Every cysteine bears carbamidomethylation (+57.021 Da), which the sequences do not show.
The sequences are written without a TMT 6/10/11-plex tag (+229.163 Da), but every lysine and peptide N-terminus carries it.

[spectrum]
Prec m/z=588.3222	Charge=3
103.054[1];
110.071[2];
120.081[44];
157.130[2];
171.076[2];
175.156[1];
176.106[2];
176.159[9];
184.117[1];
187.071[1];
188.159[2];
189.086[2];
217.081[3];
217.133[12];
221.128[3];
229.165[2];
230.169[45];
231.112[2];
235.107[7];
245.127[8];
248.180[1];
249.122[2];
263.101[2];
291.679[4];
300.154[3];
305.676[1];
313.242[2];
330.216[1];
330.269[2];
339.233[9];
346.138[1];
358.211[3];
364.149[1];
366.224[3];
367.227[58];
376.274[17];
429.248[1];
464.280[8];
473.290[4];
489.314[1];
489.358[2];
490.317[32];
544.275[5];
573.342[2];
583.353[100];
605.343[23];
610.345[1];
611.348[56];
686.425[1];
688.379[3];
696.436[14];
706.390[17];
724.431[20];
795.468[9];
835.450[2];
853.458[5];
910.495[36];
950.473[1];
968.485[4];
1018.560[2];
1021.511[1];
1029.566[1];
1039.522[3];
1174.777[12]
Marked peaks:
y1	376.274
y2	490.317
y3	605.343
y4	706.390
y5	853.458
y6	968.485
y7	1039.522
b1	367.227
b1++	184.117
b2	464.280
b3	611.348
b4	724.431
b5	795.468
b6	910.495
y2-NH3	473.290
y4-H2O	688.379
y5-H2O	835.450
y6-H2O	950.473
y7-H2O	1021.511
a1	339.233
a3	583.353
a4	696.436
int. AD	187.071
int. TD-CO	189.086
int. TD	217.081
int. PF-CO	217.133
int. FT-CO	221.128
int. FT-H2O	231.112
int. DF-CO	235.107
int. PF	245.127
int. FT	249.122
int. DF	263.101
int. IAD	300.154
int. DFT-H2O	346.138
int. PFI	358.211
int. DFT	364.149
int. PFIA	429.248
int. PFIAD	544.275
immonium H	110.071
immonium F	120.081
intact tag	230.169
Candidates, best first:
  HPFIADFTDNK - 0.99
PTMs: only the fixed ones
Molecular formula: C76[13C]8H125N17[15N]2O22
Monoisotopic mass: 1761.9456 Da
Error: -0.5 ppm
Intensity explained: 91%
Bond coverage: 10 of 10
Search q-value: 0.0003
From protein: Protein kinase domain-containing protein (NEMVEDRAFT_v1g82599, A7RIM4)
Observed mass: 1761.945 Da
Stretches of unproven order: none

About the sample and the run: The origin of the sample is Nematostella vectensis. The sample: material: decellularized mesoglea (extracellular matrix). Digestion of the proteins employed trypsin. The instrument used was Q Exactive.